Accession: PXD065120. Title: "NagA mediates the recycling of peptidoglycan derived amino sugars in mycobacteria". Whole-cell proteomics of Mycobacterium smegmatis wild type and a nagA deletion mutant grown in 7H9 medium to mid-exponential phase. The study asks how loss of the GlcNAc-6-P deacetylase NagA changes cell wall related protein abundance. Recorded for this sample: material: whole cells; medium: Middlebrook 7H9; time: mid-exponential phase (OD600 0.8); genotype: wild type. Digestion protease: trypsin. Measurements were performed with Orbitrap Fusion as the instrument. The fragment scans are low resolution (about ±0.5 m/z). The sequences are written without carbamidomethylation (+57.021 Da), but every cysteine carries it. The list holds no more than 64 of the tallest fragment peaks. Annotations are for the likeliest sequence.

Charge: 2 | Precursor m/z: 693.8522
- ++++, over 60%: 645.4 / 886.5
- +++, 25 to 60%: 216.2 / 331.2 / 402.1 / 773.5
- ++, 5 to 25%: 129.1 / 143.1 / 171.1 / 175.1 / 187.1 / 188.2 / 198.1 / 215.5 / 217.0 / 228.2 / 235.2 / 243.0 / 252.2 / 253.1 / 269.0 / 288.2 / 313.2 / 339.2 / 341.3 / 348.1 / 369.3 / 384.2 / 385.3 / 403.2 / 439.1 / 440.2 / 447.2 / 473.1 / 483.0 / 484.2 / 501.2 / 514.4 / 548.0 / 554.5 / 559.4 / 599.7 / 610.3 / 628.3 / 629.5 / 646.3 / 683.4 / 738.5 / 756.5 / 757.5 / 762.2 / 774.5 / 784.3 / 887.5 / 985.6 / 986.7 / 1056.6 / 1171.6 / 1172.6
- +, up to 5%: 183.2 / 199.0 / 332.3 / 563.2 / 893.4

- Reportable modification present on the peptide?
  No reportable modification.

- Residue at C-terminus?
  The residue is arginine (R).

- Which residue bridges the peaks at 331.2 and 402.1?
  Measured gap 70.9 versus residue mass 71.0: a match to alanine (A).

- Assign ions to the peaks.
  175.1 = y1+ | 188.2 = a2+ | 198.1 = b2-H2O+ | 216.2 = b2+ | 313.2 = b3-H2O+ | 331.2 = b3+ | 384.2 = b4-H2O+ | 385.3 = b4-NH3+ | 402.1 = b4+ | 403.2 = b4+ isotope | 447.2 = y5+ | 484.2 = b5-NH3+ | 501.2 = b5+ | 645.4 = y7+ | 646.3 = y7+ isotope | 756.5 = y8-NH3+ | 757.5 = y8-NH3+ isotope | 773.5 = y8+ | 774.5 = y8+ isotope | 886.5 = y9+ | 887.5 = y9+ isotope | 985.6 = y10+ | 986.7 = y10+ isotope | 1056.6 = y11+ | 1171.6 = y12+ | 1172.6 = y12+ isotope

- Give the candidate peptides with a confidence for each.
  NTDAVIQPTTGGGR
Match confidence: very high, 99%

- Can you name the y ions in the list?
  y1, y5, y7, y8, y9, y10, y11 and y12.

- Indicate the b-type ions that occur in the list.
  b2, b3, b4 and b5.

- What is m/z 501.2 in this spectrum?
  m/z 501.2 is due to b5+, that is, the first 5 residues (NTDAV), charge 1+.

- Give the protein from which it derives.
  3-keto-5-aminohexanoate cleavage enzyme (MSMEG_6373, A0R5Z8), residues 79 to 92; it is shared, with other genes numbering 1.